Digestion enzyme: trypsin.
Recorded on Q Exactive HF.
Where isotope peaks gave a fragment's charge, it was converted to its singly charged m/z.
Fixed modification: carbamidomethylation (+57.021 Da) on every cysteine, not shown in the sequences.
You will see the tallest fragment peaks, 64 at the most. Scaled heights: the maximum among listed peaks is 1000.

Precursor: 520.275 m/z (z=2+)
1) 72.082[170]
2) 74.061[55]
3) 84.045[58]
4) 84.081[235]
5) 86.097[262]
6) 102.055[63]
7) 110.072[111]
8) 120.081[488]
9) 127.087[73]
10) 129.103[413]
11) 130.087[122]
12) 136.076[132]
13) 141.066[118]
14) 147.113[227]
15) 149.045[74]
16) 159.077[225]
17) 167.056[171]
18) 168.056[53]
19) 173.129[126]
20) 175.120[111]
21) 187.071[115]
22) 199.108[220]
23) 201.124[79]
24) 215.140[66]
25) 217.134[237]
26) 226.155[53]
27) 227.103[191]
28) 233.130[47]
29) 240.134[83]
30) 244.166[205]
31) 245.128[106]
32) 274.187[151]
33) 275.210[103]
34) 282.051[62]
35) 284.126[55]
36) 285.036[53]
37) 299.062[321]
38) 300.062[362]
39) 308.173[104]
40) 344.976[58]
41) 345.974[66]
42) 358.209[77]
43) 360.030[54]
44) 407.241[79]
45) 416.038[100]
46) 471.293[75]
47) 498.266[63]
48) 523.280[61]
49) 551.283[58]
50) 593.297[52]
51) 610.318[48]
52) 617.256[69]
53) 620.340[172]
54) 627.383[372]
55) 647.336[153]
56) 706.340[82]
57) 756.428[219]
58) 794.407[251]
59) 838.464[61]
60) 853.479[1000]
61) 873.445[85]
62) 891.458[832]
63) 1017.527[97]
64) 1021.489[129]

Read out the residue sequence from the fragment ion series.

The precursor m/z of 520.275 at charge 2+ translates to a neutral mass of 1038.535 Da.

From the C-terminus, the y series, with water plus one proton (19.018) as its origin:
y1 147.113: +128.095 = K
y2 244.166: +97.053 = P
y3 358.209: +114.043 = N
y4 471.293: +113.084 = L/I
y ion 627.383: +156.090 = perhaps R, or G + V (order unknown)
y ion 756.428: +129.045 = E
y ion 853.479: +97.051 = P
What is left from the last y ion to MH+: 186.06 = perhaps W, or A + D, or E + G (order unknown)

b series, N-terminal end first, starting from the mass of a proton (1.007):
b ion 187.071: +186.064 = perhaps W, or A + D, or E + G (order unknown)
b ion 284.126: +97.055 = P

The steps fix <gap 186.064>PE<gap 156.090>LNPK, where a mass stands for residues that they leave open. L is written for L/I.

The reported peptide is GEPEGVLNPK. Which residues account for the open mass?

Gap 186.064 -> GE (186.064)
Gap 156.090 -> GV (156.090)
The whole peptide comes to 1038.535 Da, against 1038.535 measured.

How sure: very strong, 99%
What each peak is: {"72.082": "imm(V)", "84.045": "imm(E-H2O)", "84.081": "imm(K-NH3)", "86.097": "imm(L/I)", "102.055": "imm(E)", "129.103": "y1-H2O", "130.087": "y1-NH3", "147.113": "y1", "159.077": "a2", "187.071": "b2", "226.155": "y2-H2O", "244.166": "y2", "284.126": "b3", "358.209": "y3", "471.293": "y4", "610.318": "internal PEGVLN", "627.383": "y6", "756.428": "y7", "853.479": "y8"}